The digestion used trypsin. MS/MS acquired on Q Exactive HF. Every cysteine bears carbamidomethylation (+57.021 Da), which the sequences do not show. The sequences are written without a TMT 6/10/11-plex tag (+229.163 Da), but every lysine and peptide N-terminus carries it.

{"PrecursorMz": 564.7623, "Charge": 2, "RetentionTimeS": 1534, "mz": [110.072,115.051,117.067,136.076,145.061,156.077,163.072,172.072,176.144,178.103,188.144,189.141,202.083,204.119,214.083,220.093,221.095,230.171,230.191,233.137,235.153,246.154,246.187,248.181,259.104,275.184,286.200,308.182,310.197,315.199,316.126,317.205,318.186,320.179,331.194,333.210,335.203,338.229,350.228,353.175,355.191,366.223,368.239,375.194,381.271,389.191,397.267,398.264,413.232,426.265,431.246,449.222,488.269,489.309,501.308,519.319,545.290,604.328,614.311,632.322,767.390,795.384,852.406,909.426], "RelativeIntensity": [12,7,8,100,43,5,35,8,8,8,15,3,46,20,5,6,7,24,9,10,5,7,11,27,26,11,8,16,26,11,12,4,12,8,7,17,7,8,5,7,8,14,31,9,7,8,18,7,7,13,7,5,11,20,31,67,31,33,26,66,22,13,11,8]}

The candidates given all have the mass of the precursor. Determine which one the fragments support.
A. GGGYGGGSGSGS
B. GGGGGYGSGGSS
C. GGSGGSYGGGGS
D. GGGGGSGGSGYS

C fits best. Matched b and y ions: 1 for A, 0 for B, 9 for C and 0 for D.

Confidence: 99%
Peaks accounted for: 115.051 [int GG], 136.076 [immonium Y], 145.061 [y(2)-H2O], 163.072 [y(2)], 172.072 [int GGG], 202.083 [y(3)-H2O], 220.093 [y(3)], 230.171 [whole tag], 259.104 [y(4)-H2O], 316.126 [y(5)-H2O], 413.232 [b(3)-H2O], 431.246 [b(3)], 488.269 [b(4)], 545.290 [b(5)], 604.328 [a(6)], 614.311 [b(6)-H2O], 632.322 [b(6)], 767.390 [a(7)], 795.384 [b(7)], 852.406 [b(8)], 909.426 [b(9)]